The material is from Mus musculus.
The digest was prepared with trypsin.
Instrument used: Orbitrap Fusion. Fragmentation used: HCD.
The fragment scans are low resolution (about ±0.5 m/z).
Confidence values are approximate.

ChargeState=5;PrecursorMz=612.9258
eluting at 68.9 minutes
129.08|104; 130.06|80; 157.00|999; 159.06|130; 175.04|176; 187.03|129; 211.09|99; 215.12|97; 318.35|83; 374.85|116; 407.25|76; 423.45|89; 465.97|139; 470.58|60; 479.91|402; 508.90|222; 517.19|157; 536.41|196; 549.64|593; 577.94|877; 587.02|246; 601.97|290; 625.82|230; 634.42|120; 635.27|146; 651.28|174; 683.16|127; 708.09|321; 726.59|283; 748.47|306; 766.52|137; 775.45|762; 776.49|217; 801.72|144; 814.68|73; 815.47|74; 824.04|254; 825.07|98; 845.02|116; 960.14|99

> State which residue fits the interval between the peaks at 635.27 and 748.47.
The spacing comes out at 113.20. That corresponds to leucine or isoleucine (L/I), residue mass 113.08.

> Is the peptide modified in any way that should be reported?
Nope.

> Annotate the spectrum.
175.04 is y1 +R; 625.82 is y11++; 683.16 is y12++ +D; 726.59 is y13++ +S; 775.45 is y14++ +P; 517.19 is y14+++; 824.04 is y15++ +P; 549.64 is y15+++; 635.27 is b5; 318.35 is b5++; 748.47 is b6 +L; 374.85 is b6++; 423.45 is b7++ +P; 479.91 is b8++ +L; 536.41 is b9++ +L; 587.02 is b10++ +T; 708.09 is b12++ +IE; 157.00 is y1-H2O; 814.68 is y15-H2O++

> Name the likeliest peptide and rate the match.
LRVEHLPLLTIEPPSDSSVELSDRSDR
Confidence: near certain
Competing matches: none close